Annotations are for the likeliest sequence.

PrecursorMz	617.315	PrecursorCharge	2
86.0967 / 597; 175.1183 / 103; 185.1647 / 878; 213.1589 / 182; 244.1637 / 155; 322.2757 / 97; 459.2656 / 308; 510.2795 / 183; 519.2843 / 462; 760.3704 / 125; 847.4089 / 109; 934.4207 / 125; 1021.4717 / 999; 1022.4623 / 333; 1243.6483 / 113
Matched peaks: 175.12 [y1+ +R] | 459.27 [y4+ +GNL] | 760.37 [y6+ +WD] | 847.41 [y7+ +S] | 1021.47 [y9+ +SS] | 213.16 [b2+ +LV] | 185.16 [a2+] | 86.10 [Imm-L/I]
Hits:
- LVSSSWDGNLR [very high, 99%]
Modifications: none
Elemental formula: C53H84N16O18
Matched intensity: 69%
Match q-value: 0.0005
Source protein: DDB1- and CUL4-associated factor 11 (dcaf11.L, Q7ZX55)
Residues: 493-503
Observed mass: 1232.615 Da
Residues the ladder does not order: L1-V2, W6-D7, G8-L10

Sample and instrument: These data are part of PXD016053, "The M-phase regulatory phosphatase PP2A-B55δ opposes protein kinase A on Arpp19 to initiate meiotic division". Source species: Xenopus laevis. The study asks which phosphatase dephosphorylates Arpp19 at serine 109 to release Xenopus oocytes from prophase arrest in response to progesterone, and identifies PP2A-B55δ. Proteomic analysis by LC-MS/MS was used in support of this work. The sample was digested using trypsin. Run on Q Exactive Plus.